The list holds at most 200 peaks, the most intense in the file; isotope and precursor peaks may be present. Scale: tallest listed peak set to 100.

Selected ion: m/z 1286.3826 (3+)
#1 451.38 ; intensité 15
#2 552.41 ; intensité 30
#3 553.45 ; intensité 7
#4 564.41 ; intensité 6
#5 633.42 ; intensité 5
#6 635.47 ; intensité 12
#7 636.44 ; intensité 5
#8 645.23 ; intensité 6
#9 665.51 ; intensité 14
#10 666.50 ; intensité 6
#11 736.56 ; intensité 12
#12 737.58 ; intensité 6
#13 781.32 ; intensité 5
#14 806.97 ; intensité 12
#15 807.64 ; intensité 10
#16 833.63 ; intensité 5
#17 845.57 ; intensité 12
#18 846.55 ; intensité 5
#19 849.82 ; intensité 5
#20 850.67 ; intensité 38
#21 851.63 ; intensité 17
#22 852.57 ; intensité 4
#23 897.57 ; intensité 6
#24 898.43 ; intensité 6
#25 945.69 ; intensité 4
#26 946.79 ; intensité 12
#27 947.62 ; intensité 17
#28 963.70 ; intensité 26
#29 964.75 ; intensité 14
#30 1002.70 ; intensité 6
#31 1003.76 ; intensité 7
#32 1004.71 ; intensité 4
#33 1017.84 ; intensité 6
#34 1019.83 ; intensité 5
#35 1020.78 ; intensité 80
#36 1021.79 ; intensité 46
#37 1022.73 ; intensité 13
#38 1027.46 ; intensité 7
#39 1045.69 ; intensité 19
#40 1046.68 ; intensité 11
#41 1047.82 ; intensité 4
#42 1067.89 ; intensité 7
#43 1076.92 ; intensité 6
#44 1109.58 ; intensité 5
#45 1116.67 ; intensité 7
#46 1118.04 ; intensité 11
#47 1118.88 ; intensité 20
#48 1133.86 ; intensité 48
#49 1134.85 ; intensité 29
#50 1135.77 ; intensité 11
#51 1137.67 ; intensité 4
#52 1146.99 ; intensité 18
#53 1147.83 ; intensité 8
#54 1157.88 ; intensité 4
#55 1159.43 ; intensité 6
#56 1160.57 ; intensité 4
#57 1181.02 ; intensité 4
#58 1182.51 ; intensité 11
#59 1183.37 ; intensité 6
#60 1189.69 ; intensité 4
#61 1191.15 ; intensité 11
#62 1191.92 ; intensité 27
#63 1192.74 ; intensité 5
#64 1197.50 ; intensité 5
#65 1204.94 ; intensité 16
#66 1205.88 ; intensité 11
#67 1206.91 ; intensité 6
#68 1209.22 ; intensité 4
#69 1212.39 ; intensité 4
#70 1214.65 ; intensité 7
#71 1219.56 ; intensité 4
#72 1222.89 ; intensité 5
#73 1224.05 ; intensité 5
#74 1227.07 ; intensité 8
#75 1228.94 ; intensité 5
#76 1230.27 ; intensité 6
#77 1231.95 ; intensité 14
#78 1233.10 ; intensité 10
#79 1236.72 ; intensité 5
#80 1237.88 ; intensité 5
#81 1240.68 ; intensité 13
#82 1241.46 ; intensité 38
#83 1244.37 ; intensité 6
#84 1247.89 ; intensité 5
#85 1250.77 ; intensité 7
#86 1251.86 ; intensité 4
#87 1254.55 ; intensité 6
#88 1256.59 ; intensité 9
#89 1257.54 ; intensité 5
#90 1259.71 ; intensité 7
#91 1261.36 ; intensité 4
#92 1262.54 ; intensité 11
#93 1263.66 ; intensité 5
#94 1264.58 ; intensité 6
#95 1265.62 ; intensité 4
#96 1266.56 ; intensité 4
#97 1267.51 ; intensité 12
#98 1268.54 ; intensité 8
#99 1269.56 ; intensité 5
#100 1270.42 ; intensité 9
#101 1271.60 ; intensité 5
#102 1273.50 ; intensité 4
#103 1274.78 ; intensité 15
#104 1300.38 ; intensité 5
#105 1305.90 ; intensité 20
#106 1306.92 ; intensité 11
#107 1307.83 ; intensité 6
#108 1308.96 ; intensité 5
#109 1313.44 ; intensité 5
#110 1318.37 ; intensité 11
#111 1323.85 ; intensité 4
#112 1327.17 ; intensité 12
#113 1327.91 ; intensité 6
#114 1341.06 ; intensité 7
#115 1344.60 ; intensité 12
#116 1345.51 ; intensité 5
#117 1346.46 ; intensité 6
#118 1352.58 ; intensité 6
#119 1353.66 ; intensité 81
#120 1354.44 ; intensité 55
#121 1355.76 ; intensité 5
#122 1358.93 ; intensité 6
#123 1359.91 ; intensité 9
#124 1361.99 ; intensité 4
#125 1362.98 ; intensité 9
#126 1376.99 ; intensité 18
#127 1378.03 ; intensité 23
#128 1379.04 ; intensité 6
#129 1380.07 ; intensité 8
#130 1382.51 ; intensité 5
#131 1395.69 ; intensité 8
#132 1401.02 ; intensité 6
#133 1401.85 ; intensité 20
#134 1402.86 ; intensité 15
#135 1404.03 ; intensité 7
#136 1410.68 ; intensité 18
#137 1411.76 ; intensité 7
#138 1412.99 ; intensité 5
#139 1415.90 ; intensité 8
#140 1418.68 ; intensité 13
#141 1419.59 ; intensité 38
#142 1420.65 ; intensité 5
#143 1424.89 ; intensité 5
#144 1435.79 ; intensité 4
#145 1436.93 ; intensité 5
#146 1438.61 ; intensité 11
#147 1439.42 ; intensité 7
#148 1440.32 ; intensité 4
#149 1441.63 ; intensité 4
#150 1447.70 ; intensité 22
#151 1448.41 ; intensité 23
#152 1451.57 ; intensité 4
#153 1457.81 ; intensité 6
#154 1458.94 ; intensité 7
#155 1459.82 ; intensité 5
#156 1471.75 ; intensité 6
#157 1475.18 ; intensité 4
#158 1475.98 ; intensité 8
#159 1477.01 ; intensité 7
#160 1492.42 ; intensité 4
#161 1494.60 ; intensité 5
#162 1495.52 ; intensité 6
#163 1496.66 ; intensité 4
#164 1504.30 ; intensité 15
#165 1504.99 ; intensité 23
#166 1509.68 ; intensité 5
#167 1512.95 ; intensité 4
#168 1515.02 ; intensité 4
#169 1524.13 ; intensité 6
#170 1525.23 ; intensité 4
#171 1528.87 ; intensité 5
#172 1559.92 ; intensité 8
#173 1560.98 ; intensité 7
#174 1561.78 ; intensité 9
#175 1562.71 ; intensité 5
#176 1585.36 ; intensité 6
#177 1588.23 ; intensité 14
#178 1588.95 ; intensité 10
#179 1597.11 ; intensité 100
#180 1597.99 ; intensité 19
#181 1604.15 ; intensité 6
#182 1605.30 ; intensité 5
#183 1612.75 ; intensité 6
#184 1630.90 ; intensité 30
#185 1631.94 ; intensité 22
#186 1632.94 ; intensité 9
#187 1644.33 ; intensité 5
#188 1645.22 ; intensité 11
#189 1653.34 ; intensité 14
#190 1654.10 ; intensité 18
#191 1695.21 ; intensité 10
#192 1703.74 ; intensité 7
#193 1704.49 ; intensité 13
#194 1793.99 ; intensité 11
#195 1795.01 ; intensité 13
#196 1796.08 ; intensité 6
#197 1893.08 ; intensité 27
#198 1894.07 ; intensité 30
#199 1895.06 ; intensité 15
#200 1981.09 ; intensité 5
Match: (tmtpro)-SGDAPLTVN(deam)ELGTAYVSATTGAVATALGLNALTK(tmtpro) (prob. 55%)
Interpreted peaks:
451.38,y1
552.41,y2
553.45,y2 iso1
564.41,b3
635.47,b4
636.44,b4 iso1
665.51,y3
666.50,y3 iso1
736.56,y4
737.58,y4 iso1
833.63,y5-NH3
845.57,b6
846.55,b6 iso1
850.67,y5
851.63,y5 iso1
945.69,y6-H2O
963.70,y6
964.75,y6 iso1
1002.70,y7-H2O
1020.78,y7
1021.79,y7 iso1
1045.69,b8
1046.68,b8 iso1
1118.88,b20-H2O²⁺
1133.86,y8
1134.85,y8 iso1
1191.92,b22²⁺
1204.94,y9
1205.88,y9 iso1
1241.46,b23²⁺
1305.90,y10
1306.92,y10 iso1
1318.37,b25-H2O²⁺
1327.17,b25²⁺
1353.66,b26-H2O²⁺
1358.93,y11-H2O
1359.91,y11-NH3
1362.98,b26²⁺
1376.99,y11
1419.59,b27²⁺
1458.94,y12-NH3
1475.98,y12
1477.01,y12 iso1
1504.30,b29²⁺
1597.11,b31²⁺
1604.15,y14
1605.30,y14 iso1
1695.21,b33-H2O²⁺
1981.09,b17

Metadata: The sample comes from Homo sapiens. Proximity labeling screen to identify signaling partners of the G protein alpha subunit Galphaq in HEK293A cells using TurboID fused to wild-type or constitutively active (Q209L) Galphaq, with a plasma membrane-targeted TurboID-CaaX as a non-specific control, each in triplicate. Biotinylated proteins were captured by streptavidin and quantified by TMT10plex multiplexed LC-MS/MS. The sample: strain: HEK293A; material: cells; extract: streptavidin pulldown of biotinylated proteins; multiplexed conditions: Galphaq(Q209L)-TurboID, Galphaq(wild type)-TurboID, TurboID-CaaX control. The protein sample was treated with trypsin for digestion. Fragmentation: CID; instrument: Orbitrap Fusion. Fragment masses are of low resolution, good to about 0.5 m/z.